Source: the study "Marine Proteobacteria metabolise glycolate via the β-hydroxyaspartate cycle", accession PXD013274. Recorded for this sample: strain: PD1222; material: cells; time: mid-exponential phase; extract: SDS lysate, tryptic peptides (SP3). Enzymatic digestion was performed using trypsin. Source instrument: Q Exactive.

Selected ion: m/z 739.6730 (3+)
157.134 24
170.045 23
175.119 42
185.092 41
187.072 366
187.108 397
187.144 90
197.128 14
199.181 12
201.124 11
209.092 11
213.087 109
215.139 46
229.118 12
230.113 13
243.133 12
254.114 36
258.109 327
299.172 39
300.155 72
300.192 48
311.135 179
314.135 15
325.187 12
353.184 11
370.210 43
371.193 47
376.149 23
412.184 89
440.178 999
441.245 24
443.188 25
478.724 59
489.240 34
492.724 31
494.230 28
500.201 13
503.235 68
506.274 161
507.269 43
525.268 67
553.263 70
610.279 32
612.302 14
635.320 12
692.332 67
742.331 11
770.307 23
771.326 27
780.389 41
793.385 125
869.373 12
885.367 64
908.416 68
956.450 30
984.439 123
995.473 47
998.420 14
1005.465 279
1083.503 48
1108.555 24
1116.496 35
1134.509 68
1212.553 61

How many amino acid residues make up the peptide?
19 residues in total.

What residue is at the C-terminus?
It is arginine (R).

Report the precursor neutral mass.
In daltons, 2215.997, from (m/z − 1.00728) × 3.

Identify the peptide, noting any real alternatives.
1. TLC[+57.0215]VHC[+57.0215]NVVEPDTGEPYAR (confidence 99%)

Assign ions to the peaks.
1005.465 [y9]; 506.274 [y4]; 793.385 [y7]; 984.439 [b8]; 187.144 [a2]; 503.235 [y9++]; 908.416 [y8]; 1134.509 [y10]; 692.332 [y6]; 885.367 [b7]; 1212.553 [b10]; 1083.503 [b9]; 215.139 [b2]; 175.119 [y1]; 1116.496 [y10-H2O]; 489.240 [y4-NH3]; 492.724 [b8++]; 956.450 [a8]; 494.230 [y9-H2O++]; 771.326 [b6]; 443.188 [b7++]; 314.135 [internal PDT]; 197.128 [b2-H2O]; 500.201 [internal PDTGE]; 635.320 [y5]
Likely interfering peptide: ALNALTNPATNSYK (2+, m/z 739.39): 299.172 [b3]; 370.210 [b4]; 612.302 [y5]; 780.389 [y7]; 995.473 [y9]